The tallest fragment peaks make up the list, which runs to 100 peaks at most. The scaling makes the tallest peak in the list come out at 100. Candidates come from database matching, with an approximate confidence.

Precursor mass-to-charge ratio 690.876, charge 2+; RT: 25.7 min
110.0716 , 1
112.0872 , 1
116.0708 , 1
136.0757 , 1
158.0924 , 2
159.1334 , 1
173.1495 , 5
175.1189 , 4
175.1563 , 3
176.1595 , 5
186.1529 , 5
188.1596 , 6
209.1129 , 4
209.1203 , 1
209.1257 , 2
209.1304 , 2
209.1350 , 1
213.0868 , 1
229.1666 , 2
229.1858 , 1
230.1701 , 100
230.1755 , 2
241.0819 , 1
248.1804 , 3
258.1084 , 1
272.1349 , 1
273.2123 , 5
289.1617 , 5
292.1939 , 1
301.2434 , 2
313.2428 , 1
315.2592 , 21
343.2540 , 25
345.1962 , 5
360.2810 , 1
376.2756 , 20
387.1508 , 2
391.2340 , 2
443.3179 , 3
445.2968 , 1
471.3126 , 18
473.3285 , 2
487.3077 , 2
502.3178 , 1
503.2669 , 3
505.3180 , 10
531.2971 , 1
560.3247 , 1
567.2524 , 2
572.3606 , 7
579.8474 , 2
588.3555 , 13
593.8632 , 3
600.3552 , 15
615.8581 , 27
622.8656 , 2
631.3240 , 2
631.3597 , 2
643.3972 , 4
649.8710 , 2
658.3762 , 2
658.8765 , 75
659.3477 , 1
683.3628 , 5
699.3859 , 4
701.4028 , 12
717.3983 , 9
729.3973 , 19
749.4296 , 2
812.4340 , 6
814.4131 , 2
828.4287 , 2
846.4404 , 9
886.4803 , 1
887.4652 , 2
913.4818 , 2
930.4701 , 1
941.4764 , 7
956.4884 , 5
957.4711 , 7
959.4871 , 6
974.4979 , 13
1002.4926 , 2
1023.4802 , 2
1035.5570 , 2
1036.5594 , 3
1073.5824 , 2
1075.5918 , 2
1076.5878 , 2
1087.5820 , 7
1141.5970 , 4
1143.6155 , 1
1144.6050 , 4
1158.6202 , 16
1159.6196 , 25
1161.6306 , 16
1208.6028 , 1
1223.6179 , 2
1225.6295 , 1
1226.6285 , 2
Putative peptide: (tmt)-IQEEM(ox)EK(tmt)
Estimated probability: 98%
Chemical formula: C53[13C]8H103N11[15N]2O20S; Explained intensity: 59%; Bonds covered: 6 of 6; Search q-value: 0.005; Source protein: Unconventional myosin-VI (MYO6, Q9UM54); Neutral mass: 1379.737 Da; Order taken from the database: none
Annotation: 230.1701 is intact tag, 315.2592 is a1+, 343.2540 is b1+, 376.2756 is y1+, 387.1508 is QEE internal, 443.3179 is a2+, 471.3126 is b2+, 487.3077 is y2-H2O+, 505.3180 is y2+, 572.3606 is a3+, 588.3555 is y3-CH4SO+, 600.3552 is b3+, 658.8765 is prec-CH4SO++, 701.4028 is a4+, 717.3983 is y4-CH4SO+, 729.3973 is b4+, 812.4340 is b5-CH4SO+, 846.4404 is y5-CH4SO+, 941.4764 is b6-CH4SO+, 974.4979 is y6-CH4SO+
Probably co-isolated: (tmt)-GESPVDYDGGR, 2+, precursor 690.83. Ions: 175.1189 is y1+, 289.1617 is y3+, 503.2669 is b3+, 567.2524 is y5+, 699.3859 is b5+, 814.4131 is b6+

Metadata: The sample derives from Homo sapiens. Recorded for this sample: run type: fraction series; material: cells; fraction: 2. Proteolysis was carried out with trypsin. The instrument in this experiment was Q Exactive HF; ions were fragmented by HCD.